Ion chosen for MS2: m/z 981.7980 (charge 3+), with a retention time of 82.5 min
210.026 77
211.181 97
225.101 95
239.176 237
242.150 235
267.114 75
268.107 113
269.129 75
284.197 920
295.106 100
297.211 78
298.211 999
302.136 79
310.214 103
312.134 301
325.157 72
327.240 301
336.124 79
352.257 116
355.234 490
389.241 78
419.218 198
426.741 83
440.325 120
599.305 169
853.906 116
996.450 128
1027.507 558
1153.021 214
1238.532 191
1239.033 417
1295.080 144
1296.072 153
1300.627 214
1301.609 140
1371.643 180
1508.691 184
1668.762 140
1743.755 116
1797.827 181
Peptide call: GLLALGDYMNVQC[+57.0215]HAC[+57.0215]IGGTNVGEDIR[+10.0083]
How sure: high, 90%
Precursor mass error: +0.3 ppm; Taxon: Homo sapiens; Measured neutral mass: 2942.372 Da
Assigned peaks:
298.211,y2+
284.197,b3+
1027.507,y10+
355.234,b4+
1239.033,y22++ iso1
327.240,a4+
242.150,internal-ALG
1300.627,y12+
1238.532,y22++
1508.691,y14+
1371.643,y13+
599.305,y5+
1295.080,y23++
1668.762,y15+
996.450,y18-H2O++

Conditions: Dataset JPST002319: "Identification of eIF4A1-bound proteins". The origin of the sample is Homo sapiens. The sample: strain: HEK293; material: cells; extract: streptavidin pulldown; silac mix: light naive cells vs heavy SBP-tagged eIF4A1-expressing cells. The enzyme used for digestion was trypsin. What were the spectra measured on? Q Exactive.